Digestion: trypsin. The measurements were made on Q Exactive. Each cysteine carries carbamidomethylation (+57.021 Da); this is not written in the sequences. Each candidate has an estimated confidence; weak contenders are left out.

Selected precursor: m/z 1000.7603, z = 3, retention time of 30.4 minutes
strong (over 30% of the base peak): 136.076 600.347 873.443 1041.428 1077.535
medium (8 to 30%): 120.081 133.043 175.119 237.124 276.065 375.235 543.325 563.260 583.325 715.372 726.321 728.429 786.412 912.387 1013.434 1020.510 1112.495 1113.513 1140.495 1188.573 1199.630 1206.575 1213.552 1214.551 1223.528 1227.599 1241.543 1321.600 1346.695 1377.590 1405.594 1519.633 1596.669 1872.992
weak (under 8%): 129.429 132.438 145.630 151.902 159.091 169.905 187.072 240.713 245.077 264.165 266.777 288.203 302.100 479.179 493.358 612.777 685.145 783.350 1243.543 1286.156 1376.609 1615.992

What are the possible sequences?
DRYQYGEEVTYDCDEGFGTDGPASIR [near certain]

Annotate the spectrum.
600.347 y6; 873.443 y9; 1041.428 b8; 1077.535 y11; 136.076 imm. Y; 175.119 y1; 1140.495 b9; 120.081 imm. F; 1206.575 y12; 912.387 b7; 1112.495 a9; 1223.528 b10-H2O; 1241.543 b10; 1519.633 b12; 1596.669 y15; 715.372 y7; 1013.434 a8; 726.321 b5; 1020.510 y10; 1321.600 y13; 276.065 internal-DC; 583.325 y6-NH3; 563.260 b4; 543.325 y5; 1214.551 a10 isotope; 375.235 y3; 1213.552 a10; 133.043 imm. C(cam); 1188.573 y12-H2O; 187.072 internal-GE; 302.100 internal-DEG; 479.179 internal-YGEE; 245.077 internal-DE; 288.203 y2

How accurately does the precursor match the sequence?
Calculated m/z 1000.7578 implies an error of +2.5 ppm.

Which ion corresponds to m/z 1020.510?
Ion y10 is the peak at m/z 1020.510: the last 10 residues (FGTDGPASIR), charge 1+.

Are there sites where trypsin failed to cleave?
1, namely after R2.

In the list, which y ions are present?
y1, y2, y3, y5, y6, y7, y9, y10, y11, y12, y13 and y15.